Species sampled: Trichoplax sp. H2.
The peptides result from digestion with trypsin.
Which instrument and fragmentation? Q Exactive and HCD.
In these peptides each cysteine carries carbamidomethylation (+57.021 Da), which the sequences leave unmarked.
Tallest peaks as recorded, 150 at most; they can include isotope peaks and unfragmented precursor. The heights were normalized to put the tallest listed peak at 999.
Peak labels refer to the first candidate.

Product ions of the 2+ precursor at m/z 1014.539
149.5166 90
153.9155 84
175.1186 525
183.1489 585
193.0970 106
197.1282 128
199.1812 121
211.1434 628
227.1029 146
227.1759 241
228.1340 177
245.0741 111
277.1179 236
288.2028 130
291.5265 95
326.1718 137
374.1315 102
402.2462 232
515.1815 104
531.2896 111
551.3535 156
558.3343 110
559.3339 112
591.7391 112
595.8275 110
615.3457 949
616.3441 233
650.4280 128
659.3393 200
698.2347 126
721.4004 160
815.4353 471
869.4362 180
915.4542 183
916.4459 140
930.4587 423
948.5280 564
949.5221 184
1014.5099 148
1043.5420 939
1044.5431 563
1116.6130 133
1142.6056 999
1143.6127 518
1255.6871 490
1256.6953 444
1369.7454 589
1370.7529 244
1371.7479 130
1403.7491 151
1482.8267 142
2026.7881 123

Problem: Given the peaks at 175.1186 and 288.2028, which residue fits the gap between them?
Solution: A difference of 113.0842 is observed; it matches leucine or isoleucine (L/I), residue mass 113.0841.

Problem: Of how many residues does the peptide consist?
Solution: It contains 18 residues.

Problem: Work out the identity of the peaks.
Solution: 175.1186 = y1, 183.1489 = int. PL-28, 193.0970 = a2, 199.1812 = int. LL-28, 211.1434 = int. PL, 227.1759 = int. LL, 228.1340 = int. LN, 288.2028 = y2, 326.1718 = int. DPL, 402.2462 = y3, 531.2896 = y4, 551.3535 = int. PLLNL, 659.3393 = b6, 815.4353 = y7, 869.4362 = b8-17, 930.4587 = y8, 1043.5420 = y9, 1044.5431 = y9 13C, 1142.6056 = y10, 1143.6127 = y10 13C, 1255.6871 = y11, 1256.6953 = y11 13C, 1369.7454 = y12, 1370.7529 = y12 13C, 1371.7479 = y12 13C2, 1482.8267 = y13

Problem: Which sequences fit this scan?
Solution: GYDPLLNLVLDNAVENLR, probability 99%

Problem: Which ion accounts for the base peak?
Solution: You are looking at y10 at m/z 1142.6056, which corresponds to the last 10 residues (VLDNAVENLR), charge 1+.